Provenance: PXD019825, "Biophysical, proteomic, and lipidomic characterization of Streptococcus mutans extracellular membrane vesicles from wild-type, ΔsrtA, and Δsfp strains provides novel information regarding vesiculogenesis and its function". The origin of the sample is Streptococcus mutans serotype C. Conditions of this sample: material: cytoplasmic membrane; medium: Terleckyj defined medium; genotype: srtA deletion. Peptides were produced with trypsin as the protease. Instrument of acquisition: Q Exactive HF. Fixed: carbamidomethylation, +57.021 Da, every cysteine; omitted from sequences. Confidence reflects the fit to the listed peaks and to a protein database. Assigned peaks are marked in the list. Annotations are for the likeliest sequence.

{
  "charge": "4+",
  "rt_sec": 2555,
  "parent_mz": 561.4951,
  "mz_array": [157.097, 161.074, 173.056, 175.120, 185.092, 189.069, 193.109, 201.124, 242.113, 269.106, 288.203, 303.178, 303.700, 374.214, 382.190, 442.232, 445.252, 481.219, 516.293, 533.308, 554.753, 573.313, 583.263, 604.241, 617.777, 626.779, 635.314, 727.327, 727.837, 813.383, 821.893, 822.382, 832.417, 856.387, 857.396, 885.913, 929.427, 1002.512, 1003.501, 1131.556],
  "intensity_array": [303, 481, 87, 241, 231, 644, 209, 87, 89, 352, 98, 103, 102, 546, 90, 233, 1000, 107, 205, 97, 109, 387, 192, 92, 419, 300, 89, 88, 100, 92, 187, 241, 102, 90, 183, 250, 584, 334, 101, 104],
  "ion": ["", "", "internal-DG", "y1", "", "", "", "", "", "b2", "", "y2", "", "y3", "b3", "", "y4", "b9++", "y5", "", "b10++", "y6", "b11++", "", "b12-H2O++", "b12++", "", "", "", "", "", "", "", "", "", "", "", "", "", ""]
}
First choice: HMLVDGHGNFGSMDGDGAAAQR, highly likely, 90%
Formula: C91H139N31O32S2
Monoisotopic mass: 2241.9644 Da
Error: -5.8 ppm
Intensity explained: 44%
Measured neutral mass: 2241.951 Da
Residues whose order the peaks leave open: H1-M2, V4-N9, M13-D16